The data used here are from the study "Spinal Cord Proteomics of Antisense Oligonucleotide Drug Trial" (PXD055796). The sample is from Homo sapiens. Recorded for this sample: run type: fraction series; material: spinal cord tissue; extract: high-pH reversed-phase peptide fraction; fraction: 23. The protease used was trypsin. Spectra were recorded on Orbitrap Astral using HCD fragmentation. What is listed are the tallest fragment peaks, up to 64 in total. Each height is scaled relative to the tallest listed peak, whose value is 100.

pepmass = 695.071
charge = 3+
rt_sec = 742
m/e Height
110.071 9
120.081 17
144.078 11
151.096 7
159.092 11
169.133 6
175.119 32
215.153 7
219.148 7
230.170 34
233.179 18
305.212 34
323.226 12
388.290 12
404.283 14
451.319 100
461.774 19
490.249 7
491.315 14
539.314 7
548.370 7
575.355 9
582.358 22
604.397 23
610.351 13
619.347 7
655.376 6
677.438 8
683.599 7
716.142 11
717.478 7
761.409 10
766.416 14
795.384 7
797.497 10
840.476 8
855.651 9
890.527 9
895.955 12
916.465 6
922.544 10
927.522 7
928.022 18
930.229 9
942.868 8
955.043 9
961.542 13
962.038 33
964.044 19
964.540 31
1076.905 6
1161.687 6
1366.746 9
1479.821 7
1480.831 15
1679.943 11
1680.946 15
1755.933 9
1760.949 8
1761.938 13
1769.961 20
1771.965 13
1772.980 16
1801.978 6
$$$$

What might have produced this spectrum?
[TMTpro]-VSILESLDK[TMTpro]WER (high)

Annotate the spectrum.
159.092 is imm(W); 175.119 is y1; 305.212 is intact tag; 404.283 is b1; 461.774 is y4++; 490.249 is y3; 491.315 is b2; 604.397 is b3; 610.351 is y7-H2O++; 619.347 is y7++; 717.478 is b4; 797.497 is b9++; 840.476 is y11++; 890.527 is b10++; 922.544 is y4; 955.043 is b11++; 1161.687 is b8; 1366.746 is y8; 1479.821 is y9; 1679.943 is y11; 1680.946 is y11 13C